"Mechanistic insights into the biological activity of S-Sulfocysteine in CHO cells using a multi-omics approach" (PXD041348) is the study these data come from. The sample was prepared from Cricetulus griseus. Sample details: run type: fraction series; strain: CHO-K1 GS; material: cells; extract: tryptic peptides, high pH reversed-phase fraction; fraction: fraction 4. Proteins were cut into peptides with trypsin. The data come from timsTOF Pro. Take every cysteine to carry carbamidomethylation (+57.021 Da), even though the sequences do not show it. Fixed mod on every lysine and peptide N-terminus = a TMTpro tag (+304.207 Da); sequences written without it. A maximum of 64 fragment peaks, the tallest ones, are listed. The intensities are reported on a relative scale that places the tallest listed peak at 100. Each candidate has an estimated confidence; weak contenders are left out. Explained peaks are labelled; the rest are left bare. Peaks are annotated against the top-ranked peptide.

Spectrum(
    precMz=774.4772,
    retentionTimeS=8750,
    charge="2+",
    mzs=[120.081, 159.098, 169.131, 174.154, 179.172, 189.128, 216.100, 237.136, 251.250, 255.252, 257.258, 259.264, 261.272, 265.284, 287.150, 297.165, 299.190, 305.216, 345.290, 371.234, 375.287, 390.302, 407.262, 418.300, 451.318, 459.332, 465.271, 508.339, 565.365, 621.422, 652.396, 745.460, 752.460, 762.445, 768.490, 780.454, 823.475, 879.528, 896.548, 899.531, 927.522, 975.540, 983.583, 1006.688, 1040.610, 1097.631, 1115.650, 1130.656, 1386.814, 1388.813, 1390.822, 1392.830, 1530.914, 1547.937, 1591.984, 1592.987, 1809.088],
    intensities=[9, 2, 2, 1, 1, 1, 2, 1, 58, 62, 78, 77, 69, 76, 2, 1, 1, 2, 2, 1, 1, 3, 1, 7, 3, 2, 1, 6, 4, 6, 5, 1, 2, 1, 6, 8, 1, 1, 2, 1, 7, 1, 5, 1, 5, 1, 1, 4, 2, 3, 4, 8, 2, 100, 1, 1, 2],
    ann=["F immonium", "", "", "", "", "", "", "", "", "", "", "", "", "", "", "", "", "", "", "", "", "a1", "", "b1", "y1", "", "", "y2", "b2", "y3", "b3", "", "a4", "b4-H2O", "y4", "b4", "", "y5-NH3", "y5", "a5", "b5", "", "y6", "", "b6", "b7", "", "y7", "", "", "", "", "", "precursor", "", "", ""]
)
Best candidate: LFSQFLGK (90%)
Mods: only the fixed ones; Mass error: +1.9 ppm; Explained intensity: 28%; Measured neutral mass: 1546.940 Da